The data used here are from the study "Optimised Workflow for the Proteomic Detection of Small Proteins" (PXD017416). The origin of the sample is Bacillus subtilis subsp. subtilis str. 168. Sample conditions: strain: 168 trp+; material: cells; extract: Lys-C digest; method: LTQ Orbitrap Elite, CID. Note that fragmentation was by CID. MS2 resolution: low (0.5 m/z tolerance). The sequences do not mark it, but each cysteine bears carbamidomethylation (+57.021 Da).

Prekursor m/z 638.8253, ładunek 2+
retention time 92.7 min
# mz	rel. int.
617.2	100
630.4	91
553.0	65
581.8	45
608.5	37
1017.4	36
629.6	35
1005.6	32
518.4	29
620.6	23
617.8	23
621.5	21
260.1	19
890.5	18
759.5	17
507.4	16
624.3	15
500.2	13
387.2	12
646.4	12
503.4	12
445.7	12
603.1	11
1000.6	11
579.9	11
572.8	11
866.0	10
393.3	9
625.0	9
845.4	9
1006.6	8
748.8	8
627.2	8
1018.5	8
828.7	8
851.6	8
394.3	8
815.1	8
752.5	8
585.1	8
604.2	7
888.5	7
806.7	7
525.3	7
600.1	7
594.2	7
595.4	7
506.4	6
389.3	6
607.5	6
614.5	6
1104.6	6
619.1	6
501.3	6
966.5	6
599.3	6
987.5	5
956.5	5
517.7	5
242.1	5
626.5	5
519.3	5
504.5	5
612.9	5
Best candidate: (carb)-EVDMLKEELK, very likely
Mods: carbamylation on the N-terminus; Monoisotopic mass: 1275.6381 Da; Precursor mass error: -1.6 ppm; Intensity explained: 36%; Backbone bonds with an ion: 6 of 9; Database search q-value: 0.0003; Protein: DNA-directed RNA polymerase subunit beta' (rpoC, P37871)
Fragment annotation: y2 at 260.1, y3 at 389.3, y5 at 646.4, y7 at 890.5, y7^2 at 445.7, y8 at 1005.6, y8^2 at 503.4, y9 at 1104.6, y9^2 at 553.0, b3 at 387.2, b7 at 888.5, b8 at 1017.4, y2-18 at 242.1, y8-18 at 987.5, b4-18 or y4-18 at 500.2, y4 or b4 at 518.4, y6 or b6 at 759.5, parent-18^2 at 629.6, y8 13C at 1006.6, b8 13C at 1018.5